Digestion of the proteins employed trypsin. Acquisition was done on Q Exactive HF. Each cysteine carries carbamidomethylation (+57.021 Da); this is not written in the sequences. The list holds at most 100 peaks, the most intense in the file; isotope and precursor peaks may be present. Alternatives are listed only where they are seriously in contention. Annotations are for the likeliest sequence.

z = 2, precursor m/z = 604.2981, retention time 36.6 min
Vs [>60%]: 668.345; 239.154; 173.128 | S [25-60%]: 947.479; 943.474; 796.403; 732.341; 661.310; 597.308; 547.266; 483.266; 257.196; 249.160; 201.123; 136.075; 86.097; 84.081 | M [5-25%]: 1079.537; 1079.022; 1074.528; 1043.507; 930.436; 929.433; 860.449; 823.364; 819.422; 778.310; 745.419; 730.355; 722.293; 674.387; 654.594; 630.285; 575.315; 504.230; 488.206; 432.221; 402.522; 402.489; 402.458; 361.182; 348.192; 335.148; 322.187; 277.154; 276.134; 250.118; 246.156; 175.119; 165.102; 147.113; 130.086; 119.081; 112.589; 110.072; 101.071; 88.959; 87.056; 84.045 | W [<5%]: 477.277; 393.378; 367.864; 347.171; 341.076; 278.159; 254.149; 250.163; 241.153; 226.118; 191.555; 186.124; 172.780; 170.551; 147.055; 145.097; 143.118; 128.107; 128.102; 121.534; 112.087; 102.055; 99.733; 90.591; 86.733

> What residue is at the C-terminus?
Arginine (R).

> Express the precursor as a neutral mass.
M = (m/z − 1.00728) × 2 = 1206.582 Da.

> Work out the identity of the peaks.
175.119 y1 +R, 547.266 y4 +PQM[Oxidation], 661.310 y5 +N, 732.341 y6 +A, 201.123 b2 +SL, 348.192 b3 +F, 483.266 y4-CH4SO, 597.308 y5-CH4SO, 668.345 y6-CH4SO, 796.403 y7-CH4SO, 943.474 y8-CH4SO, 173.128 a2, 347.171 internal FQA, 84.045 immonium Q-NH3, 86.097 immonium L/I, 87.056 immonium N, 101.071 immonium Q, 112.087 immonium R-NH3

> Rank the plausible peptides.
SLFQANPQM[Oxidation]R (prob. 99%)

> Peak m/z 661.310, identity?
m/z 661.310 corresponds to y5, i.e. the last 5 residues (NPQMR), charge 1+.

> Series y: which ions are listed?
y1, y4, y5 and y6.

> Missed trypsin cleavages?
None.

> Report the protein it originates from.
Ubiquilin 1,2, putative (G4M0X2), residues 157 to 166.